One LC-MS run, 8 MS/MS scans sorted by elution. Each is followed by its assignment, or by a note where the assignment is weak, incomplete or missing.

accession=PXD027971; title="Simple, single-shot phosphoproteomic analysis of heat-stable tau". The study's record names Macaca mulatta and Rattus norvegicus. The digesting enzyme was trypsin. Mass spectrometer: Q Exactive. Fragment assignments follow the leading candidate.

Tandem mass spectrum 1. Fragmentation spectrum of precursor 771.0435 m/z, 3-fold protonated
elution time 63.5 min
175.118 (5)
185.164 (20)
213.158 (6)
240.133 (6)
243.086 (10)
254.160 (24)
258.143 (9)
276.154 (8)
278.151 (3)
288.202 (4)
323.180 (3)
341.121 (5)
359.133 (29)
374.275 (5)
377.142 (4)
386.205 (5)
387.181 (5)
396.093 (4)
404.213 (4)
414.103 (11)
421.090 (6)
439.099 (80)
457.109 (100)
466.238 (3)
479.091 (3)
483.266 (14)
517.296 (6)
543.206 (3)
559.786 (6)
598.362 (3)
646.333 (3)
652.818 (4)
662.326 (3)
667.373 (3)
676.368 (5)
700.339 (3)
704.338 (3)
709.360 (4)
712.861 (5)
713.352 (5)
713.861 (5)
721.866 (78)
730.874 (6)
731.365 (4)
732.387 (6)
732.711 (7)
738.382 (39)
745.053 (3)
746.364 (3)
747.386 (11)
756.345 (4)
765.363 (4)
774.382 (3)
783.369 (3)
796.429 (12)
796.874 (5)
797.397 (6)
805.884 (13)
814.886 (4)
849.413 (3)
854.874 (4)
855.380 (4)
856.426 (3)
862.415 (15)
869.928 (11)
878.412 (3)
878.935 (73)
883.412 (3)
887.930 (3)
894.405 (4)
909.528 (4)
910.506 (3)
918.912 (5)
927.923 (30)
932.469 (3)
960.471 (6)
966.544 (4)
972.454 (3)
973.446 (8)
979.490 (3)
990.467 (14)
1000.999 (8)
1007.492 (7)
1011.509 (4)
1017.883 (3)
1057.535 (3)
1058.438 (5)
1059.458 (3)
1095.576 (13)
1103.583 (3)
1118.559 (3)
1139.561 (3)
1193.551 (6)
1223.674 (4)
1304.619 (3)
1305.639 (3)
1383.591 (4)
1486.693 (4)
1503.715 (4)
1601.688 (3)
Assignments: a2 = 185.164; b2 = 213.158; y2-H2O = 258.143; y2 = 276.154; y3-H2O = 386.205; y3-NH3 = 387.181; y3 = 404.213; y4 = 517.296; y9^2 = 559.786; b5 = 598.362; y5 = 646.333; y11^2 = 652.818; b12-H3PO4^2 = 676.368; y12^2 = 709.360; prec-H3PO4^3 = 738.382; y6 = 747.386; b6 = 765.363; b7-H3PO4 = 796.429; y7 = 862.415; b7 = 894.405; b9-H3PO4 = 966.544; y8-H2O = 972.454; y8-NH3 = 973.446; a8 = 979.490; y8 = 990.467; y17-H3PO4^2 = 1000.999; b8 = 1007.492; y18-H3PO4^2 = 1057.535; b10-H3PO4 = 1095.576; y9 = 1118.559; b10 = 1193.551; b11-H3PO4 = 1223.674; y11 = 1304.619
Proposed sequence: VITQRS(+79.97)EIGEKQDTELQEK
Probability: 85%
Lower-ranked matches: VIT(+79.97)QRSEIGEKQDTELQEK [10%]
The doubt is over which residue is modified.
Mods: phosphorylation on S6
Matched intensity: 27%
Backbone bonds with an ion: 13 of 18
Neutral mass: 2310.109 Da
Residues whose order the peaks leave open: V1-I2, T3-R5, G9-E10, E18-K19

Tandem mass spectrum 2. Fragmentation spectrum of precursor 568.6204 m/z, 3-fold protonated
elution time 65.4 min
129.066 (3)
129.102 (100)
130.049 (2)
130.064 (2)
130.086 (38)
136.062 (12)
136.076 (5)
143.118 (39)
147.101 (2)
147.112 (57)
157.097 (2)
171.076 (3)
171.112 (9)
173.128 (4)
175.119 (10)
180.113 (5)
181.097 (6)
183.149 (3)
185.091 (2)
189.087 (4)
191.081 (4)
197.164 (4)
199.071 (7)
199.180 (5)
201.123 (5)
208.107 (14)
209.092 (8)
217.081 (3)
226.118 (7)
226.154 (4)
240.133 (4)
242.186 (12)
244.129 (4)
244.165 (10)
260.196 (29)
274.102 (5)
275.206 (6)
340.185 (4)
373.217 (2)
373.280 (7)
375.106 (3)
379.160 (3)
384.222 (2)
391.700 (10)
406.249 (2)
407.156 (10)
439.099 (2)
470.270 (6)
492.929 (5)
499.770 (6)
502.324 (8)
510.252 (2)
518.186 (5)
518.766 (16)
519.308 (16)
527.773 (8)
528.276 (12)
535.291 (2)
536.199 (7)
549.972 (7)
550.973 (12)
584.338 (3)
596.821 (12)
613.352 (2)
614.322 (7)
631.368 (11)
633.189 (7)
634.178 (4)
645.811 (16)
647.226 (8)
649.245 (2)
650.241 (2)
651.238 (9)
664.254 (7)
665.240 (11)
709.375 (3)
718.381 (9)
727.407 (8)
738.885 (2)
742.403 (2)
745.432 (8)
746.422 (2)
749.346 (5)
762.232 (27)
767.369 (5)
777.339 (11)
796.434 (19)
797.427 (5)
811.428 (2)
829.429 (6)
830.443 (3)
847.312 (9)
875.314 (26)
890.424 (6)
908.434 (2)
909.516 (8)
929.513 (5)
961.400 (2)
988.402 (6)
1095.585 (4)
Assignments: y1-H2O = 129.102; y1-NH3 = 130.086; a2 = 143.118; y1 = 147.112; b2 = 171.112; y2 = 275.206; int. PIE = 340.185; y6^2 = 373.217; y3 = 406.249; y9-H3PO4^2 = 499.770; y4 = 535.291; y11-H3PO4^2 = 596.821; y11^2 = 645.811; y13-H3PO4^2 = 718.381; y6-H2O = 727.407; y6 = 745.432; y13^2 = 767.369; y8 = 929.513; y10-H3PO4 = 1095.585
Proposed sequence: AVDKPPS(+79.97)PSPIEMKK
Probability: 95%
Mods: phosphorylation on S7
Matched intensity: 38%
Backbone bonds with an ion: 8 of 14
Neutral mass: 1702.839 Da
Residues whose order the peaks leave open: A1-V2, D3-K4, P5-S7, P8-S9, P10-I11

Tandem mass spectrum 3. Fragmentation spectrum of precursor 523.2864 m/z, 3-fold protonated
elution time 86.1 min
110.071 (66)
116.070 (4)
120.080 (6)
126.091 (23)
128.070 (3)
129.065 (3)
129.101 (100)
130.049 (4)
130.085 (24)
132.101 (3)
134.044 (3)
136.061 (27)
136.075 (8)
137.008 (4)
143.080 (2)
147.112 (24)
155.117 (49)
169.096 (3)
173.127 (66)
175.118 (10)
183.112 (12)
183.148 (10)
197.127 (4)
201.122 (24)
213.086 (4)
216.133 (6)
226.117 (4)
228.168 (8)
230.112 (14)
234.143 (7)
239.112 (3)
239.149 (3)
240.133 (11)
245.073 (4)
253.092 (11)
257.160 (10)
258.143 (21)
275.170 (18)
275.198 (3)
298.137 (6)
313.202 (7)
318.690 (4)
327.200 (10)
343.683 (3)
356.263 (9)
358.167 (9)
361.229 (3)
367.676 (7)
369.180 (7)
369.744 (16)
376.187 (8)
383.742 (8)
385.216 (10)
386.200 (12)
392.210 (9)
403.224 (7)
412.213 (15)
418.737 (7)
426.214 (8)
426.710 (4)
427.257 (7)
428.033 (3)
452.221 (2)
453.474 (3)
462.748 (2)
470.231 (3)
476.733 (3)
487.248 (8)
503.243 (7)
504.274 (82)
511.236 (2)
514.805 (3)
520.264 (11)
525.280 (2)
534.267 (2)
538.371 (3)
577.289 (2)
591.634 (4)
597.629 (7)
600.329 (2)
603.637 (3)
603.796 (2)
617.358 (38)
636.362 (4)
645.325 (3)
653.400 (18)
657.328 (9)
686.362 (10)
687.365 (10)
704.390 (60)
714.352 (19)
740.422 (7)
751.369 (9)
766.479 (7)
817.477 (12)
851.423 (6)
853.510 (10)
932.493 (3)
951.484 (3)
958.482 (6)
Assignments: y1-H2O = 129.101; y1-NH3 = 130.085; y1 = 147.112; b2 = 228.168; y2-H2O = 257.160; y2-NH3 = 258.143; y2 = 275.170; b6-H3PO4^2 = 327.200; b3 = 356.263; int. TQQ = 358.167; b6-NH3^2 = 367.676; b6^2 = 376.187; b7-H3PO4^2 = 383.742; y3-H2O = 385.216; y3-NH3 = 386.200; y3 = 403.224; b8-H3PO4^2 = 427.257; y4-NH3 = 487.248; y4 = 504.274; b5-H3PO4 = 538.371; y5-NH3 = 600.329; y5 = 617.358; b6-H3PO4 = 653.400; y6-NH3 = 687.365; y6 = 704.390; b6 = 751.369; b7-H3PO4 = 766.479; y7 = 817.477; b8-H3PO4 = 853.510; y8 = 932.493; b8 = 951.484
Proposed sequence: KVKS(+79.97)LDLSITQQK
Probability: 99%
Mods: phosphorylation on S4
Matched intensity: 47%
Backbone bonds with an ion: 10 of 12
Neutral mass: 1566.837 Da
Residues whose order the peaks leave open: K1-V2, S4-L5

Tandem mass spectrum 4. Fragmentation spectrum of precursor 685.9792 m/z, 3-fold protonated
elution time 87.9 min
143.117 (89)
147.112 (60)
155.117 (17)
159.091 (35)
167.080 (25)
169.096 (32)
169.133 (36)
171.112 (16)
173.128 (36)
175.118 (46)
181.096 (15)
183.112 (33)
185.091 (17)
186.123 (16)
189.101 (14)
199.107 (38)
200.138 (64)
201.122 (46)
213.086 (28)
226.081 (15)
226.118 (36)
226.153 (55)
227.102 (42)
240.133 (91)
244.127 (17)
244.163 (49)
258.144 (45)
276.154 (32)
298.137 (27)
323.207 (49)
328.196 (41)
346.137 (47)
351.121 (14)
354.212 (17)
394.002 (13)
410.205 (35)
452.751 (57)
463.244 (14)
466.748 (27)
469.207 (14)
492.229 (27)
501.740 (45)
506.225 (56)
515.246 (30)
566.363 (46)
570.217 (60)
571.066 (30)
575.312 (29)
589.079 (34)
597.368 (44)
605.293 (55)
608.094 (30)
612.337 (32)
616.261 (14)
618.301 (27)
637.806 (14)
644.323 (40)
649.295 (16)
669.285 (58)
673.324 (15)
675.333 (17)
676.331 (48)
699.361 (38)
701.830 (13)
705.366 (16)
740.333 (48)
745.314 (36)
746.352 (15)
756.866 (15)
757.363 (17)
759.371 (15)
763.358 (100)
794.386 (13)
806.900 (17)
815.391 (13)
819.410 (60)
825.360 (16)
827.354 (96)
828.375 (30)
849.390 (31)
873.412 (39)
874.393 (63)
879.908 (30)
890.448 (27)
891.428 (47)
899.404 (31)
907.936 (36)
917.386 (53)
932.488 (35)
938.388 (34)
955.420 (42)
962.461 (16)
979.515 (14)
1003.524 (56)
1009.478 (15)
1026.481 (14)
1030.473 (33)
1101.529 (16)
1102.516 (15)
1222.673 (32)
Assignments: a2 = 143.117; y1 = 147.112; b2 = 171.112; b3-H3PO4 = 240.133; y2-H2O = 258.144; y2 = 276.154; b8-H3PO4^2 = 410.205; b9-H3PO4^2 = 466.748; y8-H2O^2 = 469.207; y4-CH4SO = 506.225; y4 = 570.217; y5-CH4SO = 605.293; y11-H2O^2 = 618.301; y5 = 669.285; y6-CH4SO = 676.331; b7-H3PO4 = 705.366; y6 = 740.333; y7-CH4SO = 763.358; b8-H3PO4 = 819.410; y7 = 827.354; b8 = 917.386; b9-H3PO4 = 932.488; y8-NH3 = 938.388; y8 = 955.420; y9-CH4SO = 962.461; b10-H3PO4 = 1003.524; b9 = 1030.473; b10 = 1101.529
Proposed sequence: GIS(+79.97)LSHQNLAQSAVM(+15.99)M(+15.99)EK
Probability: 75%
Lower-ranked matches: GISLS(+79.97)HQNLAQSAVM(+15.99)M(+15.99)EK [25%]
The doubt is over which residue is modified.
Neutral mass: 2054.916 Da

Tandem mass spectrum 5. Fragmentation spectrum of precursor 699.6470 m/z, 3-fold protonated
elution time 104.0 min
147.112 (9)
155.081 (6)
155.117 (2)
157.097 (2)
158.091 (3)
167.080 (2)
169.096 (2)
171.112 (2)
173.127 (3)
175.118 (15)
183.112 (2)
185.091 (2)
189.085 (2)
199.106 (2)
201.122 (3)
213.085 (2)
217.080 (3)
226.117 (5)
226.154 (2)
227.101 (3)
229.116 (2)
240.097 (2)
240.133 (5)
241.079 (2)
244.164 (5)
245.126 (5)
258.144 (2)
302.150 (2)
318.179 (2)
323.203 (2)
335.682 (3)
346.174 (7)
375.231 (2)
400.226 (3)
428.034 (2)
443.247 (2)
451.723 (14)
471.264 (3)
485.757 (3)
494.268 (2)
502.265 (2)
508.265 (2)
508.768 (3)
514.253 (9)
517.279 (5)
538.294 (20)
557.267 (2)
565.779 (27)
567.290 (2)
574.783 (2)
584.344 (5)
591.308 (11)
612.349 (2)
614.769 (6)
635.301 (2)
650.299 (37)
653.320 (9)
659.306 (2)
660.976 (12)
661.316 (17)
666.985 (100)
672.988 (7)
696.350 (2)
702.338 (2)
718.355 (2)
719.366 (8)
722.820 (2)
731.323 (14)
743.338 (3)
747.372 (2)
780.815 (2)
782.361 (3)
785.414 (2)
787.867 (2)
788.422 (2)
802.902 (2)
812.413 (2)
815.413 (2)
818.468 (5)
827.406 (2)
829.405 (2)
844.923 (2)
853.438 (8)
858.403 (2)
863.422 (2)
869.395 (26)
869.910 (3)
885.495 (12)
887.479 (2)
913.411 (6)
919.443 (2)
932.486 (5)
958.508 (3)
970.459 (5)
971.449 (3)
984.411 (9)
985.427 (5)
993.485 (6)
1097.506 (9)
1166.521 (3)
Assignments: y1-NH3 = 158.091; y1 = 175.118; int. SE-CO = 189.085; int. LD-CO = 201.122; int. SE = 217.080; int. LD = 229.116; y2-NH3 = 245.126; b5^2 = 335.682; b7-H3PO4^2 = 451.723; b8-H3PO4^2 = 508.265; b4 = 514.253; y4 = 538.294; b9-H3PO4^2 = 565.779; b9^2 = 614.769; y5-H2O = 635.301; y5 = 653.320; prec-H3PO4^3 = 666.985; b12-H3PO4^2 = 731.323; y12-H3PO4^2 = 743.338; y6 = 782.361; b13-H3PO4^2 = 787.867; b6-H2O = 815.413; y7 = 869.395; y8 = 984.411; y9 = 1097.506; y10-H3PO4 = 1166.521
Proposed sequence: RELDRYS(+79.97)LDSEDLYSR
Probability: 99%
Mods: phosphorylation on S7
Matched intensity: 49%
Backbone bonds with an ion: 9 of 15
Neutral mass: 2095.919 Da
Residues whose order the peaks leave open: R1-D4, Y6-S7, L13-S15

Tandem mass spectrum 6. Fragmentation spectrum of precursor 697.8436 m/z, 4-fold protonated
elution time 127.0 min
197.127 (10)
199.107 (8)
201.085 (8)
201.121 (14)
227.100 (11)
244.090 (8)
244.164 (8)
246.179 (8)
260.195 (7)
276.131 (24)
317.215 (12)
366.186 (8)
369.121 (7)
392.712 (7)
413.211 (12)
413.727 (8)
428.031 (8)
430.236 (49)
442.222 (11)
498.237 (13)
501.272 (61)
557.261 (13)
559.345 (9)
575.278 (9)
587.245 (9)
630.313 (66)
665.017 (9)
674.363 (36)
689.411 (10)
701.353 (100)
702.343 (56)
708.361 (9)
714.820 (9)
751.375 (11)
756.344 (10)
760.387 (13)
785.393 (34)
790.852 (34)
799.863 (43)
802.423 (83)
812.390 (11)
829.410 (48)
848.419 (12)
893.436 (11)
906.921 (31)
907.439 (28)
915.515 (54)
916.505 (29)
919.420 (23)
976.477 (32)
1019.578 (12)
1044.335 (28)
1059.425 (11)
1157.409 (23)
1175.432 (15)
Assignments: int. PV = 197.127; int. AE = 201.085; int. LS = 201.121; int. FQ = 276.131; y4-NH3 = 413.211; y4 = 430.236; b5-H3PO4 = 498.237; y5 = 501.272; b10^2 = 557.261; y6 = 630.313; y7 = 701.353; b7-H3PO4 = 708.361; b13^2 = 714.820; b14-H2O^2 = 756.344; b15-H2O^2 = 799.863; y8-NH3 = 812.390; y8 = 829.410; b17^2 = 906.921; b8 = 919.420; y9 = 976.477
Proposed sequence: RSNS(+79.97)APLIHGLSDTSPVFQAEAPSAR
Probability: 55%
Lower-ranked matches: RS(+79.97)NSAPLIHGLSDTSPVFQAEAPSAR [35%]
The doubt is over which residue is modified.
Neutral mass: 2787.345 Da

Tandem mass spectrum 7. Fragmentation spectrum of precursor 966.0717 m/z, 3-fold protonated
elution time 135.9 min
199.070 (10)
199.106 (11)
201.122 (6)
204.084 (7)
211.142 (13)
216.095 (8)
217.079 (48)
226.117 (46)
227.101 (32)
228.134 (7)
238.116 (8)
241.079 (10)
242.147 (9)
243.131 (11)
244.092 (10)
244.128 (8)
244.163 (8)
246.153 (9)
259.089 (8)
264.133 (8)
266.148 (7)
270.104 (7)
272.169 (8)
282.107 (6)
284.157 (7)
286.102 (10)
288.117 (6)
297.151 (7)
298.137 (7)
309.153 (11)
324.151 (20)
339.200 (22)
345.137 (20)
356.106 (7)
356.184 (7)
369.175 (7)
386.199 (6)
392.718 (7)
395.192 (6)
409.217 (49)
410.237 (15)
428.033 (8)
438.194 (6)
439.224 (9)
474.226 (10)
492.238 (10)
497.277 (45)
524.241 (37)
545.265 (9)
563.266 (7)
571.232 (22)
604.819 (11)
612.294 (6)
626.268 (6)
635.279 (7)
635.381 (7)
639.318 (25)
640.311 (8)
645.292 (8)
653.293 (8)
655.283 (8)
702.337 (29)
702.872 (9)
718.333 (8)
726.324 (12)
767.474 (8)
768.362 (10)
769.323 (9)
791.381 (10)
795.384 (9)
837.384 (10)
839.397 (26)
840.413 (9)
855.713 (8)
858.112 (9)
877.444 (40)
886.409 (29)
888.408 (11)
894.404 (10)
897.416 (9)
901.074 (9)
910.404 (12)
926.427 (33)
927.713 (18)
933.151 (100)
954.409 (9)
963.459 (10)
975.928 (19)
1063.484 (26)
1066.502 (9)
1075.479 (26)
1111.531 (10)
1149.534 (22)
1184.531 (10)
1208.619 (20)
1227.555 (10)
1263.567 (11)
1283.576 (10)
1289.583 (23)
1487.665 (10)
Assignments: b2-H2O = 199.070; b2 = 217.079; b3 = 345.137; y3 = 409.217; y4 = 524.241; y11^2 = 645.292; y5 = 655.283; y6 = 726.324; y7 = 839.397; y16-H3PO4^2 = 910.404; y8 = 926.427; y9 = 1063.484; y11 = 1289.583; y13-H3PO4 = 1487.665
Proposed sequence: SEQSSMSIEFGQES(+79.97)PEHSLAMDFSR
Probability: 85%
Mods: phosphorylation on S14
Matched intensity: 22%
Backbone bonds with an ion: 10 of 24
Neutral mass: 2895.193 Da
Residues whose order the peaks leave open: S1-E2, S4-S14, P15-E16, F23-R25

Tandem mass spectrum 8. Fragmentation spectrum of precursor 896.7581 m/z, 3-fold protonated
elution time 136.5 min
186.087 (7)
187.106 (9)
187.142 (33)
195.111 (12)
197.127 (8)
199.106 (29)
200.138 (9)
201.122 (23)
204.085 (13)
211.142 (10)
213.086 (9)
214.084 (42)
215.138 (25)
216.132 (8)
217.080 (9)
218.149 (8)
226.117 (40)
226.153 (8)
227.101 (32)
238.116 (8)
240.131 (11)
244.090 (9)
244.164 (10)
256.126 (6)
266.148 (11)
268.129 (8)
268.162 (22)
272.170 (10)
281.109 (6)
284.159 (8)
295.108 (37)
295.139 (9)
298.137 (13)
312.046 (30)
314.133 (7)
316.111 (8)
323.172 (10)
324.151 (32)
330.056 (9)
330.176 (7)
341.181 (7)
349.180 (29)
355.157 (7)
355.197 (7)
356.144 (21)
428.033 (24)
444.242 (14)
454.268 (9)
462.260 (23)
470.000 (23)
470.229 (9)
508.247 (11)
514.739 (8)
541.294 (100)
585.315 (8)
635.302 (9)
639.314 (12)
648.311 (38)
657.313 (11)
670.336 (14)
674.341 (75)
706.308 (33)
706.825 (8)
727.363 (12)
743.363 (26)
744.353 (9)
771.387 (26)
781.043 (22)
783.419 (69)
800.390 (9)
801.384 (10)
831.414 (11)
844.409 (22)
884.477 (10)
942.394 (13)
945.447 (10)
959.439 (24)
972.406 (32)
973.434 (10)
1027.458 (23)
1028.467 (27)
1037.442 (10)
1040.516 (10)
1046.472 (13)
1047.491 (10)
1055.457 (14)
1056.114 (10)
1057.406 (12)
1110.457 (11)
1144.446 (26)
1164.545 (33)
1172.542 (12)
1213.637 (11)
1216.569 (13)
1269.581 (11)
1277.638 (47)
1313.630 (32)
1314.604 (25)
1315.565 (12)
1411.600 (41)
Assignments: int. IPG = 268.162; b2 = 295.108; b3-CH4SO = 330.176; y3 = 349.180; int. PGLS = 355.197; y4 = 462.260; b11^2 = 639.314; y6-NH3 = 657.313; int. PTKIDD = 670.336; y6 = 674.341; y13^2 = 706.308; y7-H3PO4 = 743.363; y15-H3PO4^2 = 771.387; y8-H3PO4 = 844.409; y8 = 942.394; y9-H3PO4 = 959.439; y10-H3PO4 = 1046.472; b19-H2O^2 = 1047.491; y9 = 1057.406; y10 = 1144.446; b10 = 1164.545; b11-CH4SO = 1213.637; y12-H3PO4 = 1216.569; b11 = 1277.638; y13-H3PO4 = 1313.630; y13 = 1411.600
Proposed sequence: FM(+15.99)VTPTKIDDIPGLSDTS(+79.97)PDLSSR
Probability: 98%
Mods: oxidation on M2 and phosphorylation on S18
Matched intensity: 34%
Backbone bonds with an ion: 9 of 23
Neutral mass: 2687.252 Da
Residues whose order the peaks leave open: F1-M2, V3-D10, P12-L14, T17-S18, P19-D20, S22-R24